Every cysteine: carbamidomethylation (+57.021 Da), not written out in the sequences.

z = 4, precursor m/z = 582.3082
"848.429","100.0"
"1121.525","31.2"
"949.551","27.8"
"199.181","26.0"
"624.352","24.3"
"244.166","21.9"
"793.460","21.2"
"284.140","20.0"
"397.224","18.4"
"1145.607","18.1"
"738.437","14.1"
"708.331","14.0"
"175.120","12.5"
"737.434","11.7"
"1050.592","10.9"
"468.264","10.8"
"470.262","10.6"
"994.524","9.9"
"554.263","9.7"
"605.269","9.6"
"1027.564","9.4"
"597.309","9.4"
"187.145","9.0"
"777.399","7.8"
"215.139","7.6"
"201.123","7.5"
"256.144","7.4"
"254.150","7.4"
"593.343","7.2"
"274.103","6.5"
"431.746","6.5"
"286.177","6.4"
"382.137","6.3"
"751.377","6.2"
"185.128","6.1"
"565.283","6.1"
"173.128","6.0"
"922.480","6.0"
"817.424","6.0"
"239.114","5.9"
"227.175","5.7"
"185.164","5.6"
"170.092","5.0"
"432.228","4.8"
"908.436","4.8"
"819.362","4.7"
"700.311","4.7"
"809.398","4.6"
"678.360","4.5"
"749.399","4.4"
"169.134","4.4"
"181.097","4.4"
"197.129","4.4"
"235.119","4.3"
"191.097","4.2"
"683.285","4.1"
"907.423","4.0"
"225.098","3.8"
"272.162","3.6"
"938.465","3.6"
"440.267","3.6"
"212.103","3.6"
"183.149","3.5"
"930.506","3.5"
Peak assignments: y2 = 244.17, y4 = 470.26, y7 = 751.38, y8 = 848.43, y11 = 1121.53, b2 = 185.13, b4 = 468.26, a4 = 440.27, int ISA-H2O = 254.15, int ISA = 272.16, int SAD = 274.10, int PWL = 397.22, int PWLAE = 597.31, int PGSHPE = 605.27
Putative peptide: LAPWLAEPTLISADPGSHPEPK (90%)
PTMs: none; Molecular formula: C107H164N26O32; Theoretical neutral mass: 2325.2005 Da; Error: +1.4 ppm; Share of listed intensity explained: 37%; Backbone bonds with an ion: 7 of 21; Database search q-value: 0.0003; Source protein: Phosphoserine aminotransferase (serC2, A0ABY3Z034); Residues the ladder does not order: L1-A2, P3-W4, L5-I11, S12-D14, G16-H18, P19-E20, P21-K22

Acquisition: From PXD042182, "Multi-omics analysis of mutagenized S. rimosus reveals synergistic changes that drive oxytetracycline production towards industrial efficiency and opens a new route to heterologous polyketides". organism=Streptomyces rimosus subsp. rimosus. Conditions of this sample: material: cells. Protease for the digest: trypsin. Source instrument: Q Exactive HF. Multiply charged fragments may be listed at their singly charged m/z, since the data were charge-deconvoluted.